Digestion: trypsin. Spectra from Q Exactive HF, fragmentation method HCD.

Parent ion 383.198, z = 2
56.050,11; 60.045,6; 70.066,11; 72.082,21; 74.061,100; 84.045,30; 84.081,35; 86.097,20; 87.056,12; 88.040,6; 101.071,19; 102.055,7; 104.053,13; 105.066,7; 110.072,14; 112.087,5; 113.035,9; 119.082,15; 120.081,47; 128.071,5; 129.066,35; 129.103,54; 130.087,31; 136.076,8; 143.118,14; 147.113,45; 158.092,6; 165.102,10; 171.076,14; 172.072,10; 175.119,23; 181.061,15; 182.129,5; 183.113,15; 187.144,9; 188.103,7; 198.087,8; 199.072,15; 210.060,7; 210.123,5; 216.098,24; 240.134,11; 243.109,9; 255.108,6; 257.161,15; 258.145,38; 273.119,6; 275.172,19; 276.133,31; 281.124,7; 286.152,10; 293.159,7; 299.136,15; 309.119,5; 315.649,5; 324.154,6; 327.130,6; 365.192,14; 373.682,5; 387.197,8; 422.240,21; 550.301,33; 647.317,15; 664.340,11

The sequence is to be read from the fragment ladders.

Given a precursor m/z of 383.198 and a charge of 2+, the neutral mass equals 764.381 Da.

Reading the y ions from the C-terminus, with water plus a proton (19.018) as the start:
y1 147.113: +128.095 = K
y2 275.172: +128.059 = Q
y3 422.240: +147.068 = F
y 550.301: +128.061 = perhaps Q, or A + G (order unknown)
y 664.340: +114.039 = N
MH+ - last y ion: 101.05 = T

b ladder as read from the N-terminus, with a proton (1.007) as the base:
b2 216.098: +215.091 = perhaps N + T, or Q + S (order unknown)
b3 273.119: +57.021 = G

Joining the ladders at b 273.119 and y 422.240: 71.04 = A

It matches TNGAFQK, which is 764.382 Da by calculation.

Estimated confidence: high
Peak labels: 147.113 = y(1)+, 275.172 = y(2)+, 422.240 = y(3)+, 550.301 = y(5)+, 664.340 = y(6)+, 216.098 = b(2)+, 273.119 = b(3)+, 129.103 = y(1)-H2O+, 130.087 = y(1)-NH3+, 257.161 = y(2)-H2O+, 258.145 = y(2)-NH3+, 647.317 = y(6)-NH3+, 198.087 = b(2)-H2O+, 199.072 = b(2)-NH3+, 255.108 = b(3)-H2O+, 327.130 = b(4)-NH3+, 74.061 = a(1)+, 188.103 = a(2)+, 129.066 = internal GA, 172.072 = internal NG, 243.109 = internal NGA, 276.133 = internal FQ, 84.045 = imm(Q-NH3), 84.081 = imm(K-NH3), 87.056 = imm(N), 101.071 = imm(Q), 120.081 = imm(F)